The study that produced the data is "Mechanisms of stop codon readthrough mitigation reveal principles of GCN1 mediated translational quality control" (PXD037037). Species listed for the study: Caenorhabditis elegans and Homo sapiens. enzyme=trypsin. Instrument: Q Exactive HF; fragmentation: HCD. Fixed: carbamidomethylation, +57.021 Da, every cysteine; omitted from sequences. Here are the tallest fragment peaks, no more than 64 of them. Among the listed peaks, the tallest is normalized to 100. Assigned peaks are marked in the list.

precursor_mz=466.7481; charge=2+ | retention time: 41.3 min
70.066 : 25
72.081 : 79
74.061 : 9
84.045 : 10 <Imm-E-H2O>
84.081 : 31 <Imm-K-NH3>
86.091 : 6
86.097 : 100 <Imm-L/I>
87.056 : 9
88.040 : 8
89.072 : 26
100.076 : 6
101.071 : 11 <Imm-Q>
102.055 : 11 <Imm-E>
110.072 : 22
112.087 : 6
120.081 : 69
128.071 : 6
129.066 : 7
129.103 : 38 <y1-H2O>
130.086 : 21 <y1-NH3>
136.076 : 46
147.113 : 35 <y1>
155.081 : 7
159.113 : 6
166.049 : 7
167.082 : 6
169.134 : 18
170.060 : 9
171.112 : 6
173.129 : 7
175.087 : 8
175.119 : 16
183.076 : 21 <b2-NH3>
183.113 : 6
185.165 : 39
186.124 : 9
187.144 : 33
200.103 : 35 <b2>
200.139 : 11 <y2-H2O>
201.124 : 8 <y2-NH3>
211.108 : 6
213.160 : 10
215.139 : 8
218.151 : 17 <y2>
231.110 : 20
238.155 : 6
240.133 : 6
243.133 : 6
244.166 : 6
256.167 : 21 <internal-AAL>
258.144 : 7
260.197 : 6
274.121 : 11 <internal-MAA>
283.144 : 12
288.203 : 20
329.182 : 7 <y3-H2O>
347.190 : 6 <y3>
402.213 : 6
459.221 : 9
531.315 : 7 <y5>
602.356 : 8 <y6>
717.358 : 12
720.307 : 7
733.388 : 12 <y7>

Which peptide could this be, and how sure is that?
AQMAALEAK - very strong

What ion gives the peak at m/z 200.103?
Peak at m/z 200.103, assigned b2: the first 2 residues (AQ), charge 1+.

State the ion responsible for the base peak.
What appears at m/z 86.097 is Imm-L/I, namely the immonium ion of leucine or isoleucine.